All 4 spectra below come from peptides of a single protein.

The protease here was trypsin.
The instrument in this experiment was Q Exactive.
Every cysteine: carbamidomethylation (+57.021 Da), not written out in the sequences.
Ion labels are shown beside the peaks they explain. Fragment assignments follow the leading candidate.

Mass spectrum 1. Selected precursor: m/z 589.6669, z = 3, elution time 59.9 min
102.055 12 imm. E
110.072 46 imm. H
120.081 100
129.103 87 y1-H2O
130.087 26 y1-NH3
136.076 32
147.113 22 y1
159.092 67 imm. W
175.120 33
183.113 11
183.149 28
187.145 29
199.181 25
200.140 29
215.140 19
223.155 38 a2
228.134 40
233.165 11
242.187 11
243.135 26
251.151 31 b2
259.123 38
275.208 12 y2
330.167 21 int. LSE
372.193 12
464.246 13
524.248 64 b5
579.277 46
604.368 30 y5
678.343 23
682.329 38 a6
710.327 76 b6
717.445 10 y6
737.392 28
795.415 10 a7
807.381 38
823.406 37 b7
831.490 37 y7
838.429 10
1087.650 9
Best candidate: HIGTDWILNLSELKK (prob. 0.99)

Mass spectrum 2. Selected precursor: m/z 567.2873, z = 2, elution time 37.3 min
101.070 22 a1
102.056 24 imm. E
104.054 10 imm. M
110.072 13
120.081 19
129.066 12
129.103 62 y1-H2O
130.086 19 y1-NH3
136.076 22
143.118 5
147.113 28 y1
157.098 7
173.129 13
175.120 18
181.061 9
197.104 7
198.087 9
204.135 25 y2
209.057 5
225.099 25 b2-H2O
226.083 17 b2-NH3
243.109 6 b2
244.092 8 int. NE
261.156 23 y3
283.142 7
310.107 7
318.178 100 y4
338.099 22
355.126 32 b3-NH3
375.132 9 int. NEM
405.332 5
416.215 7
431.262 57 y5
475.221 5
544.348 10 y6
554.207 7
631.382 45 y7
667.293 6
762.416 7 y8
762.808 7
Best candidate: QNEMSIIGGGK (prob. 0.99)

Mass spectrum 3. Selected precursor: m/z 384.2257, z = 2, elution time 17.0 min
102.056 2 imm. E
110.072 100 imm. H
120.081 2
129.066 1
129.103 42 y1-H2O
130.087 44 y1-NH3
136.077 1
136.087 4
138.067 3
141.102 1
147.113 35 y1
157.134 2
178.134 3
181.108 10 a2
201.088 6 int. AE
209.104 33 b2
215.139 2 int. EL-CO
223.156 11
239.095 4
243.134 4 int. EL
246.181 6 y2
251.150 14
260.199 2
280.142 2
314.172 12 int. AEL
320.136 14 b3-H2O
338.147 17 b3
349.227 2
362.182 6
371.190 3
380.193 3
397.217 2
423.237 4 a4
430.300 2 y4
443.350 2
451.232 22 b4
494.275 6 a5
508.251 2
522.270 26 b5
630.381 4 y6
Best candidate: HAELAVK (prob. 0.99)

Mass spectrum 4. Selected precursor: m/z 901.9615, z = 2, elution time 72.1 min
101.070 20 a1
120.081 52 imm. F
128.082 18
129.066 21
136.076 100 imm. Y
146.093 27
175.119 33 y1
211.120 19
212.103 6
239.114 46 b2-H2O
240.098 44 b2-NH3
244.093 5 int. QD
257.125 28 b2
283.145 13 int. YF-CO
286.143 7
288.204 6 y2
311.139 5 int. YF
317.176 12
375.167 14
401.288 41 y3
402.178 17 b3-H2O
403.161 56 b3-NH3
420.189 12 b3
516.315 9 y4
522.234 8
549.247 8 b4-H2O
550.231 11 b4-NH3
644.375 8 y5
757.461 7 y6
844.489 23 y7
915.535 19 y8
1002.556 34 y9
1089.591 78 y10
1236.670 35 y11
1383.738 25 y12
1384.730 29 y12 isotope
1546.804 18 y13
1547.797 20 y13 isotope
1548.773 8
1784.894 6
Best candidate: QQYFFSSASLQDILR (prob. 0.99)

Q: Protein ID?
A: Alpha-1,4 glucan phosphorylase (glgP, A0A0B7H314, Treponema phagedenis).

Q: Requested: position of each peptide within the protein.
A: HAELAVK (175-181), QQYFFSSASLQDILR (282-296), QNEMSIIGGGK (405-415), HIGTDWILNLSELKK (483-497).

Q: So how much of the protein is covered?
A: 48 of 817 residues covered (6%).